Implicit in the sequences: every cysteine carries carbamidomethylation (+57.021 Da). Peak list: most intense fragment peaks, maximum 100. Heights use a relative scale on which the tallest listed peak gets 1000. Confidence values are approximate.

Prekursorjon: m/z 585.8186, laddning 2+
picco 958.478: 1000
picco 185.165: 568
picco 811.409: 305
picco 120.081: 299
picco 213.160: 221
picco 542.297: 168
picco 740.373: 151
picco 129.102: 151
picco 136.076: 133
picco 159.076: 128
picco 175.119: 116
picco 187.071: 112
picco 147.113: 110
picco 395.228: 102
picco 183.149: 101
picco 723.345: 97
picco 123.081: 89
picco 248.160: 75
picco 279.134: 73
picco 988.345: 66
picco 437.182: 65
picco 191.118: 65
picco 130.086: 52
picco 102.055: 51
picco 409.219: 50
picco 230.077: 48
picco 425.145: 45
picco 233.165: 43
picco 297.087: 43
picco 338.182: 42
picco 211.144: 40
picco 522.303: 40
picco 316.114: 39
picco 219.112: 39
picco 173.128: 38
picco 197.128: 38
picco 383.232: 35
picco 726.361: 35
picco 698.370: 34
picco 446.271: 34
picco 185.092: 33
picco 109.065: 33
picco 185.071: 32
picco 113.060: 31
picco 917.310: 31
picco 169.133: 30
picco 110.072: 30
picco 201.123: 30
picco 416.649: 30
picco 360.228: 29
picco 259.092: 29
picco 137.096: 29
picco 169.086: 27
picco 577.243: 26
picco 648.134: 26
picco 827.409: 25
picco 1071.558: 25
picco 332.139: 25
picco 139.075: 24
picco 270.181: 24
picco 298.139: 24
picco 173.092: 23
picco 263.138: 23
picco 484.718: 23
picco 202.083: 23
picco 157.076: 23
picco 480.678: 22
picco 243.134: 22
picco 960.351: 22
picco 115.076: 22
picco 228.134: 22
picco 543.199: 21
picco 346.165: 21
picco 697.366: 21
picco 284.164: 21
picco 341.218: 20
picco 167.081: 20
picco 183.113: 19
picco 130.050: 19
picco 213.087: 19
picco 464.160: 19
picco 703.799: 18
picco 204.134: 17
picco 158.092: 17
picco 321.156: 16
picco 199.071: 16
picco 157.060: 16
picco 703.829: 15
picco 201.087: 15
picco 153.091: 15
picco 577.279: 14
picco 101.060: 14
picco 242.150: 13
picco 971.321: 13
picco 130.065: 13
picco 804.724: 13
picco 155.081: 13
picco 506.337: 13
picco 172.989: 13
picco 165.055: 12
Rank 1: VIFAW[Dioxidation]LAYR (confidence 0.90)
Formula: C58H83N13O13
Theoretical neutral mass: 1169.6233 Da
Precursor mass error: -0.6 ppm
Matched intensity: 53%
Bond coverage: 8 of 8
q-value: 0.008
Order not shown by the fragments: none
Peak labels: y1+ at 175.12, y2+ at 338.18, y3+ at 409.22, y4+ at 522.30, y5+ at 740.37, y6+ at 811.41, y7+ at 958.48, y8+ at 1071.56, b2+ at 213.16, b3+ at 360.23, y1-NH3+ at 158.09, y2-NH3+ at 321.16, y5-NH3+ at 723.35, a2+ at 185.17, internal-FA-CO at 191.12, internal-FA at 219.11, internal-FAW[Dioxidation] at 437.18, imm F at 120.08, imm Y at 136.08

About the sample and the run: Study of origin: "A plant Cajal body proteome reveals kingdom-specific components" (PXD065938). The sample derives from Nicotiana benthamiana. Proteins were cut into peptides with trypsin. Note that fragments of known charge are reported as if singly charged.